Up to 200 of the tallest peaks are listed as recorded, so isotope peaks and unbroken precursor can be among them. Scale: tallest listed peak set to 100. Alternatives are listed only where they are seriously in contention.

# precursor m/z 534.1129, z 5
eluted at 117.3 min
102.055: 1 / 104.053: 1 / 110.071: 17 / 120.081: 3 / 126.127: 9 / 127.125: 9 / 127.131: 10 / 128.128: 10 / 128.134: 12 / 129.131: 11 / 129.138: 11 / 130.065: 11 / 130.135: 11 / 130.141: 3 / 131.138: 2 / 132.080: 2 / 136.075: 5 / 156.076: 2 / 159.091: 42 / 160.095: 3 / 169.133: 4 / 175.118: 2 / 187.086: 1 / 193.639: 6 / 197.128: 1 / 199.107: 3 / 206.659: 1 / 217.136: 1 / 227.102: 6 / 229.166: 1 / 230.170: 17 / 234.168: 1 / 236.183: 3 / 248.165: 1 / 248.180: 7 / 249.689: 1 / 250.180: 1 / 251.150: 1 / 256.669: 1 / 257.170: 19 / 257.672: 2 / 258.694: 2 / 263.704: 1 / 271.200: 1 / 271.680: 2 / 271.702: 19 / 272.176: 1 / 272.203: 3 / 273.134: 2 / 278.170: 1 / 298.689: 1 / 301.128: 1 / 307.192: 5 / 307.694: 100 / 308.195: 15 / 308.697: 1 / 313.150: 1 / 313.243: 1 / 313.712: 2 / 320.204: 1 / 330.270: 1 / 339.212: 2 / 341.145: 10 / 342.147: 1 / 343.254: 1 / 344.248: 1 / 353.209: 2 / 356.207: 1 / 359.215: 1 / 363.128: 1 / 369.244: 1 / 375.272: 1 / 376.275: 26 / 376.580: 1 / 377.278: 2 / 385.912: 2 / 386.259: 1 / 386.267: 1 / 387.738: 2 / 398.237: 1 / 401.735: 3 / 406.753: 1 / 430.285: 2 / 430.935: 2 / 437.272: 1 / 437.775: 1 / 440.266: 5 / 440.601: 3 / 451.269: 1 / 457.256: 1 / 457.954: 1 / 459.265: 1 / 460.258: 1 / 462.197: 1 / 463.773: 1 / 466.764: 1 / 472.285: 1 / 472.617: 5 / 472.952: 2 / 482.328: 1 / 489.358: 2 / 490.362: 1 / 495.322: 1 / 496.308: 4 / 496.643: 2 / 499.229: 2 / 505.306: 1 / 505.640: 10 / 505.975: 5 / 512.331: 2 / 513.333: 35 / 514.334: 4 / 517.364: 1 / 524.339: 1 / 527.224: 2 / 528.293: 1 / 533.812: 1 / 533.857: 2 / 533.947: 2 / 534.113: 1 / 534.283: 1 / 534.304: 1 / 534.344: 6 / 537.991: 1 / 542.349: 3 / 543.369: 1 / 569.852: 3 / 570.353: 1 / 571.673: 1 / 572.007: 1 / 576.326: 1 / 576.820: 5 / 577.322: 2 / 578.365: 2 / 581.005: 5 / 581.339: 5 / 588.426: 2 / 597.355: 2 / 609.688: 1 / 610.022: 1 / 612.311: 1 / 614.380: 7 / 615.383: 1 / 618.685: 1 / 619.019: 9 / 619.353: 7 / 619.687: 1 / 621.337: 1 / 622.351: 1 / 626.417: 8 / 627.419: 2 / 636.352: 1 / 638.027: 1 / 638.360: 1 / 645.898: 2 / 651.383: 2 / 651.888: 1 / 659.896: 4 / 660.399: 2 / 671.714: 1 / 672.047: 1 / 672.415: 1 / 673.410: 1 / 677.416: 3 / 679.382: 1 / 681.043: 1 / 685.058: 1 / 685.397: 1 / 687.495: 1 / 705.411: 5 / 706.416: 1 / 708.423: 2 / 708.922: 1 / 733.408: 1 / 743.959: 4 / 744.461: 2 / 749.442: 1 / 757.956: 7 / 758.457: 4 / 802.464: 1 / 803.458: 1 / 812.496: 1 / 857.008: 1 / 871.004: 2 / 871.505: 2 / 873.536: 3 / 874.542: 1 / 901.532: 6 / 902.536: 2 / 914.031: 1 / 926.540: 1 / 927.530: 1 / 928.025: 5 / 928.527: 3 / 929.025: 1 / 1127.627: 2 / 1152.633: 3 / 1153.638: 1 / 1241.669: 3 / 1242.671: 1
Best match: (+229.16)-RLDPSK(+229.16)YPVPENWLHK(+229.16)
Assignment confidence: 99%
Alternatives: none
PTMs: a TMT 6/10/11-plex tag on the N-terminus, a TMT 6/10/11-plex tag on K6 and a TMT 6/10/11-plex tag on K16
Precursor error: -1.2 ppm
Cleavages seen: 13 of 15
Source protein: Flap endonuclease 1 (Fen1, P39749)
Measured neutral mass: 2665.528 Da
Residues the ladder does not order: P4-K6
Matched peaks:
| m/z | ion |
|---|---|
| 307.694 | b3^2+ |
| 159.091 | immonium W |
| 513.333 | y2 |
| 376.275 | y1 |
| 257.170 | y2^2+ |
| 230.170 | intact tag |
| 110.071 | immonium H |
| 308.195 | b3^2+ isotope |
| 128.134 | reporter |
| 130.135 | reporter |
| 129.138 | reporter |
| 129.131 | reporter |
| 341.145 | int. PEN |
| 127.131 | reporter |
| 505.640 | b9^3+ |
| 128.128 | reporter |
| 126.127 | reporter |
| 127.125 | reporter |
| 619.019 | b12^3+ |
| 626.417 | y3 |
| 757.956 | b9^2+ |
| 619.353 | b12^3+ isotope |
| 614.380 | b3 |
| 901.532 | int. PSK(+229.16)YPV |
| 227.102 | int. PE |
| 193.639 | b1^2+ |
| 705.411 | int. PSK(+229.16)Y |
| 136.075 | immonium Y |
| 581.005 | b11^3+ |
| 576.820 | y7^2+ |
| 472.617 | b8^3+ |
| 928.025 | b12^2+ |
| 505.975 | b9^3+ isotope |
| 440.266 | b7^3+ |
| 581.339 | b11^3+ isotope |
| 659.896 | b7^2+ |
| 496.308 | y2-17 |
| 514.334 | y2 isotope |
| 758.457 | b9^2+ isotope |
| 169.133 | int. PV-28 |
| 928.527 | b12^2+ isotope |
| 542.349 | int. PSK(+229.16) |
| 199.107 | int. PE-28 |
| 1152.633 | y7 |
| 130.141 | reporter |
| 160.095 | immonium W isotope |
| 440.601 | b7^3+ isotope |
| 569.852 | b6-17^2+ |
| 313.712 | y3^2+ |
| 708.423 | b8^2+ |
| 377.278 | y1 isotope |
| 597.355 | b3-17 |
| 660.399 | b7^2+ isotope |
| 273.134 | int. NW-28 |
| 385.912 | b6^3+ |
| 871.004 | b11^2+ |
| 578.365 | b6^2+ |
| 472.952 | b8^3+ isotope |
| 131.138 | reporter |
| 902.536 | int. PSK(+229.16)YPV isotope |
| 651.383 | b7-17^2+ |
| 257.672 | y2^2+ isotope |
| 577.322 | y7^2+ isotope |
| 527.224 | int. PENW |
| 871.505 | b11^2+ isotope |
| 627.419 | y3 isotope |
| 812.496 | y4 |
| 685.058 | y13^3+ |
| 802.464 | int. PSK(+229.16)YP |
| 537.991 | b10^3+ |
| 619.687 | b12^3+ 2nd isotope |
| 197.128 | int. PV |
| 706.416 | int. PSK(+229.16)Y isotope |
| 102.055 | immonium E |
| 1153.638 | y7 isotope |
| 495.322 | y2-18 |
| 749.442 | b9-17^2+ |
| 250.180 | b2^2+ |
| 463.773 | y5^2+ |
| 482.328 | b2-17 |
| 708.922 | b8^2+ isotope |
| 685.397 | y13^3+ isotope |
| 251.150 | int. LH |
| 926.540 | y5 |
| 301.128 | int. NW |
| 615.383 | b3 isotope |
| 342.147 | int. PEN isotope |
| 398.237 | y4-17^2+ |
| 524.339 | int. PSK(+229.16)-18 |
| 570.353 | b6-17^2+ isotope |
| 406.753 | y4^2+ |
| 386.267 | b1 |
| 929.025 | b12^2+ 2nd isotope |
| 681.043 | b13^3+ |
| 651.888 | b7-17^2+ isotope |
| 308.697 | b3^2+ 2nd isotope |
| 298.689 | b3-18^2+ |
| 534.113 | precursor^5+ |
| 528.293 | y6^2+ |

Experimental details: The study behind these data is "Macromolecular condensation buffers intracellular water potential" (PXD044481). The sample is from Mus musculus. The sample: material: primary lung fibroblasts; tmt channels: control, hypoosmotic, hyperosmotic, low temperature, high temperature (duplicates) mixed in one run. enzyme=trypsin. Which instrument and fragmentation? Q Exactive and HCD.